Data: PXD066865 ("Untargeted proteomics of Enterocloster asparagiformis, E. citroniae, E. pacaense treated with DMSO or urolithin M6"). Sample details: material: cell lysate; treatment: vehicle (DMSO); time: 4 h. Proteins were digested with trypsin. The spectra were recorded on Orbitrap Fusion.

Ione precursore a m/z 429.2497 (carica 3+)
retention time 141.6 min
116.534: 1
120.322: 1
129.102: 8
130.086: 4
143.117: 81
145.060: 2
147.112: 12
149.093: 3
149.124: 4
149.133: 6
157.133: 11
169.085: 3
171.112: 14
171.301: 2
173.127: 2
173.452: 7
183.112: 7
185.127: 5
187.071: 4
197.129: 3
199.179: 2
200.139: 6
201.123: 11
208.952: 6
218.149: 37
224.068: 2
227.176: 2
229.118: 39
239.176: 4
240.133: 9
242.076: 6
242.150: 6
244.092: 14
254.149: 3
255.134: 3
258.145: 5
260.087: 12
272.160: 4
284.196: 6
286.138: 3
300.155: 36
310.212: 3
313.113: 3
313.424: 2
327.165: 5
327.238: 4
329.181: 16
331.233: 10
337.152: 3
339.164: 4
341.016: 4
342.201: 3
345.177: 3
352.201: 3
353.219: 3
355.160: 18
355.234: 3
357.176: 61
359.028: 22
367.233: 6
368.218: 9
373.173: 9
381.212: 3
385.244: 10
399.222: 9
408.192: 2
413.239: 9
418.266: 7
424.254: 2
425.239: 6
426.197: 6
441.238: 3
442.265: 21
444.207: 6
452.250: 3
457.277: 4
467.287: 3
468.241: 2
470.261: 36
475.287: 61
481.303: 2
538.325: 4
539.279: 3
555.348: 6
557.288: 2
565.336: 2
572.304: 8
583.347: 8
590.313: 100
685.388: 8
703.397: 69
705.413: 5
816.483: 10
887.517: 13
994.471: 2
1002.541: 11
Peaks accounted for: y6 590.31; a2 143.12; y7 703.40; y5 475.29; int(ID) 229.12; y2 218.15; b5 470.26; int(IDA) 300.16; a5 442.27; int(GSIA) 329.18; b2 171.11; y9 887.52; y1 147.11; int(DGS) 260.09; int(AI-CO) 157.13; y10 1002.54; y2-NH3 201.12; y3 331.23; y8 816.48; b4 399.22; int(LDGS) 373.17; int(GSI-H2O) 240.13; int(IIDA) 413.24; y1-H2O 129.10; y7-H2O 685.39; y6-H2O 572.30; b6 583.35; y4 418.27; int(DGS-H2O) 242.08; y2-H2O 200.14; b3 284.20; a6 555.35; int(AI) 185.13; int(GSI) 258.15; y1-NH3 130.09; int(SIA) 272.16; int(DA) 187.07; y5-H2O 457.28; int(IID) 342.20; b4-H2O 381.21; b5-H2O 452.25; int(LDG) 286.14; y7²⁺ 352.20; int(SIA-H2O) 254.15; int(II-CO) 199.18; b6-H2O 565.34; int(GS) 145.06; int(II) 227.18
Match: GIIDAILDGSIAK
Certainty: near certain
Mods: none | Monoisotopic mass: 1284.7289 Da | Error: -1.3 ppm | Bond coverage: 11 of 12 | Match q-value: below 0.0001